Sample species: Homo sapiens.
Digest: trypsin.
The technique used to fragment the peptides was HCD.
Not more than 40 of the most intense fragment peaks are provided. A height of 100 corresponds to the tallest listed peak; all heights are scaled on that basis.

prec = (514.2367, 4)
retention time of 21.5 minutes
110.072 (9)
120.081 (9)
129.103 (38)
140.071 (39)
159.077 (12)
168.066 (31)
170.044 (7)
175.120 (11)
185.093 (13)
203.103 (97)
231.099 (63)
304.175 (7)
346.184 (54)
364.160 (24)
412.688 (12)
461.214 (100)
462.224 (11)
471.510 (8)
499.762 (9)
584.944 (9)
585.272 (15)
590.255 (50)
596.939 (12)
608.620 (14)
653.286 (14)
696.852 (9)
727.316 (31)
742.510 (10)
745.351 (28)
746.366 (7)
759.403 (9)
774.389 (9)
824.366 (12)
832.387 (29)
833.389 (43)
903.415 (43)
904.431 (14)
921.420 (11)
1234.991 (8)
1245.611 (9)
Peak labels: {"Imm-H": 110.072, "int. AS": 159.077, "y1": 175.120, "a2": 203.103, "b2": 231.099, "y3": 346.184, "y6^2+": 364.160, "y7^2+": 412.688, "y4": 461.214, "y16^3+": 584.944, "y16^3+ isotope": 585.272, "y5": 590.255, "y17^3+": 608.620, "y6": 727.316, "y7": 824.366, "y15^2+": 833.389, "y8-H2O": 903.415, "y8": 921.420}
Top candidate: TEASGSESRVEPPHEN(deam)GNR
Match confidence: 98%
Elemental formula: C81H128N28O35 | Monoisotopic mass: 2052.9097 Da | Error: +3.9 ppm | Cleavages seen: 10 of 18 | Species: Homo sapiens | Neutral mass: 2052.918 Da